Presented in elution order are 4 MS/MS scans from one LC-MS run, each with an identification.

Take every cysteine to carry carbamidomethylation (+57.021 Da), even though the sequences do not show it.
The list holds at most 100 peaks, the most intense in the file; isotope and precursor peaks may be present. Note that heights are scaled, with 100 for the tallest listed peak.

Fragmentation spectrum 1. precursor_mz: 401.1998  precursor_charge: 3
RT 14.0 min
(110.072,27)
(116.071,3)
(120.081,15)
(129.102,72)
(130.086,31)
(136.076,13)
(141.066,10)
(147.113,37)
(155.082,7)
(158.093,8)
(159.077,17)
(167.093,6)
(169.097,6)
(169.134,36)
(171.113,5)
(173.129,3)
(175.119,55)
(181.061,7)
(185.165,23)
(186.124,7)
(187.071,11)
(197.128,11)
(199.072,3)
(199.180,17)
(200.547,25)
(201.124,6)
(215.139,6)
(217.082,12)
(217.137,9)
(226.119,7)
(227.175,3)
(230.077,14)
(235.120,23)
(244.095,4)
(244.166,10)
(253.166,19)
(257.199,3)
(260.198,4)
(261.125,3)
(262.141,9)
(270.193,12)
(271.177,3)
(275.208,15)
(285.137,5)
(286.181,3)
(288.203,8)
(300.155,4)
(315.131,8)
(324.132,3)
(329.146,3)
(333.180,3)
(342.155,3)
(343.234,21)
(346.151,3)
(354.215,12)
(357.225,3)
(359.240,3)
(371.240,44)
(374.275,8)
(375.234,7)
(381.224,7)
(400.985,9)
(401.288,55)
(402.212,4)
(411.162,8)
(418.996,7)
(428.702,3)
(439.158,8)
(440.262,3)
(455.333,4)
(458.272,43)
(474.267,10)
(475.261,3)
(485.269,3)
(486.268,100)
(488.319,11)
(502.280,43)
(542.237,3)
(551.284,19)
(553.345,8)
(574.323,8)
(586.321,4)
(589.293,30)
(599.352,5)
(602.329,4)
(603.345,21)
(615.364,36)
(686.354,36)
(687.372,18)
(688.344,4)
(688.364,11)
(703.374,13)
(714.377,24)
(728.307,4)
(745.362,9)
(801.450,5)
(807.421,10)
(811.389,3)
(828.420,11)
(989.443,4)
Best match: LVDEGHFAADK
Chance of being right: 0.90
Other possibilities: none
Monoisotopic mass: 1200.5775 Da | Bonds covered: 7 of 10 | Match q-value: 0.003 | Neutral mass: 1200.578 Da | Residues whose order the peaks leave open: L1-V2, D3-E4, F7-A8
Marked peaks: 147.11 [y1]; 262.14 [y2]; 333.18 [y3]; 167.09 [y3++]; 551.28 [y5]; 688.34 [y6]; 745.36 [y7]; 989.44 [y9]; 129.10 [y1-H2O]; 130.09 [y1-NH3]; 428.70 [y8-H2O++]; 185.17 [a2]; 110.07 [imm H]; 120.08 [imm F]
Another precursor seems to contribute: LRSEIDNVKK, 3+, precursor 401.23. Ions: 270.19 [b2]; 275.21 [y2]; 357.23 [b3]; 374.28 [y3]; 486.27 [b4]; 488.32 [y4]; 599.35 [b5]; 603.35 [y5]; 714.38 [b6]; 828.42 [b7]

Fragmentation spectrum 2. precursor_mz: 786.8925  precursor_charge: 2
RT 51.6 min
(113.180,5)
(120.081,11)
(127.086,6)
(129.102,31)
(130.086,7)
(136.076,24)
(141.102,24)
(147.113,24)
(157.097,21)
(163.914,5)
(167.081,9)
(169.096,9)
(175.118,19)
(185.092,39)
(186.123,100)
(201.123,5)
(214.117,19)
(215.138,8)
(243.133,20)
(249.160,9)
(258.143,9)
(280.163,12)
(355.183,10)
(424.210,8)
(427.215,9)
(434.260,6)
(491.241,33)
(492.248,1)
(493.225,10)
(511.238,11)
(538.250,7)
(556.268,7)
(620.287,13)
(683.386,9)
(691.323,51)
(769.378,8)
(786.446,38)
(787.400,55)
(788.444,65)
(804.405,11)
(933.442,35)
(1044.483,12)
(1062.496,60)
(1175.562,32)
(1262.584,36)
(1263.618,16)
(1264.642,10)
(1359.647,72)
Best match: NVPSIEELAENTEK
Chance of being right: 0.99
Other possibilities: none
Monoisotopic mass: 1571.7679 Da | Bonds covered: 10 of 13 | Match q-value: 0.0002 | Neutral mass: 1571.770 Da | Residues whose order the peaks leave open: N1-V2, N11-E13
Marked peaks: 147.11 [y1]; 491.24 [y4]; 620.29 [y5]; 691.32 [y6]; 804.41 [y7]; 933.44 [y8]; 1062.50 [y9]; 1175.56 [y10]; 1262.58 [y11]; 1359.65 [y12]; 214.12 [b2]; 769.38 [b7]; 129.10 [y1-H2O]; 130.09 [y1-NH3]; 258.14 [y2-H2O]; 1044.48 [y9-H2O]; 186.12 [a2]; 157.10 [internal PS-CO]; 167.08 [internal PS-H2O]; 185.09 [internal PS]; 201.12 [internal SI]; 215.14 [internal IE-CO]; 243.13 [internal IE]; 427.22 [internal PSIE]; 492.25 [y4 M+1]

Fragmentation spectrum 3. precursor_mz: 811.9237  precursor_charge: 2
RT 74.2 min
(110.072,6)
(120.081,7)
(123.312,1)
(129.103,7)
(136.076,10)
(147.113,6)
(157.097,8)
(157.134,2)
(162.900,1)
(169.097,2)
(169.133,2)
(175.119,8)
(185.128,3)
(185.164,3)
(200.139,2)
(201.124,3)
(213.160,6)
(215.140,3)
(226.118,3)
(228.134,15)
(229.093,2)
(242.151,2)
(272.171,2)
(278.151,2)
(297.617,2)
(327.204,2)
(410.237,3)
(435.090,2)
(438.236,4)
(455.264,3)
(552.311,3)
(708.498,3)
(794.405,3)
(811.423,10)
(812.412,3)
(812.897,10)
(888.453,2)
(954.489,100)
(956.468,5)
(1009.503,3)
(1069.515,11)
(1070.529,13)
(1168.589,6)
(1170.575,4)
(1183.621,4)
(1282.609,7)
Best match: VGALNVDPQYMFIR
Chance of being right: 0.99
Other possibilities: none
Monoisotopic mass: 1621.8286 Da | Bonds covered: 6 of 13 | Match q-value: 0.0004 | Neutral mass: 1621.833 Da | Residues whose order the peaks leave open: V1-G2, L4-N5, P8-I13
Marked peaks: 175.12 [y1]; 954.49 [y7]; 1069.52 [y8]; 1168.59 [y9]; 157.10 [b2]; 228.13 [b3]; 455.26 [b5]; 438.24 [b5-NH3]; 1170.58 [b11-H2O]; 129.10 [a2]; 200.14 [a3]; 157.13 [internal AL-CO]; 185.13 [internal AL]; 226.12 [internal PQ]; 242.15 [internal GAL]; 327.20 [internal LNV]; 120.08 [imm F]; 136.08 [imm Y]

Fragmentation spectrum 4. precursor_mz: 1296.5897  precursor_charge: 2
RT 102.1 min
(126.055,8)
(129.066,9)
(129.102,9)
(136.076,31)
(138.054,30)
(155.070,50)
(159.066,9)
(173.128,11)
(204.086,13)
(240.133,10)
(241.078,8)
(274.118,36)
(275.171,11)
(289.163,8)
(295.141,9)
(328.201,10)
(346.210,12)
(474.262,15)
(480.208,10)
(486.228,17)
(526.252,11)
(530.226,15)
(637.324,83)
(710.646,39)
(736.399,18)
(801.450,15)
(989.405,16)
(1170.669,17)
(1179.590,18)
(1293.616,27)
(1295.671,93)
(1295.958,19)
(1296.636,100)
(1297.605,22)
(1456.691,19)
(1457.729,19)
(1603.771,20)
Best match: DWIDEQMAFYNLDNTVYQAQK
Chance of being right: 0.90
Other possibilities: none
Monoisotopic mass: 2591.1639 Da | Bonds covered: 10 of 20 | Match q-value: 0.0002 | Neutral mass: 2591.165 Da | Residues whose order the peaks leave open: D1-D4, E5-A8, L12-T15, Q20-K21
Marked peaks: 275.17 [y2]; 346.21 [y3]; 474.26 [y4]; 637.32 [y5]; 736.40 [y6]; 1179.59 [y10]; 1293.62 [y11]; 1456.69 [y12]; 1603.77 [y13]; 530.23 [b4]; 989.41 [b8]; 129.10 [y1-H2O]; 274.12 [a2]; 136.08 [imm Y]

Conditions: Species sampled: Apis mellifera. Protease for the digest: trypsin. The instrument in this experiment was Q Exactive.